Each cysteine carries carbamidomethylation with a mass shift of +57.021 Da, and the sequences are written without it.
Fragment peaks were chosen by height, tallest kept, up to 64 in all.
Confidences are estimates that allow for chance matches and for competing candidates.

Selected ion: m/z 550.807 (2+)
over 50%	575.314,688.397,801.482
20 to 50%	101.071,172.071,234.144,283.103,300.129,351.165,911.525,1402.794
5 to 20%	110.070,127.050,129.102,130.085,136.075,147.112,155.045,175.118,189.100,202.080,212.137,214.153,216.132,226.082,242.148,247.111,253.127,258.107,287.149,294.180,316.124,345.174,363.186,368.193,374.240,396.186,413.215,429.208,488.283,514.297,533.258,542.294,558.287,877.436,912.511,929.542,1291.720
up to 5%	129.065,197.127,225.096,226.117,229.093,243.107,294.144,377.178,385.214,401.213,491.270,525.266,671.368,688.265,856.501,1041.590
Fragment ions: y1 +K at 147.112 | y3 +NI at 374.240 | y4 +N at 488.283 | y5 +S at 575.314 | y6 +I at 688.397 | y7 +L at 801.482 | y8 +Q at 929.542 | b2 +GN at 172.071 | b3 +Q at 300.129 | b4 +L at 413.215 | y1-H2O at 129.102 | y1-NH3 at 130.085 | y5-NH3 at 558.287 | y6-NH3 at 671.368 | y8-H2O at 911.525 | y8-NH3 at 912.511 | b2-NH3 at 155.045 | b3-NH3 at 283.103 | b4-NH3 at 396.186 | precursor-NH3^2 at 542.294 | int(SN) at 202.080 | int(QL-CO) at 214.153 | int(NN) at 229.093 | int(QL) at 242.148 | int(NQ) at 243.107 | int(SNN) at 316.124 | int(ISNN) at 429.208 | imm Q at 101.071
ID: GNQLISNNIK [almost certain]
Calculated mass: 1099.5986 Da
Intensity explained: 63%
Bonds covered: 7 of 9
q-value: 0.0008
Precursor neutral mass: 1099.599 Da

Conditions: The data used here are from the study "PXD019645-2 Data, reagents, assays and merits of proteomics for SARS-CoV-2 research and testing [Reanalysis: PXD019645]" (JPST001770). Protease used: trypsin. For these measurements the instrument was Orbitrap Fusion Lumos.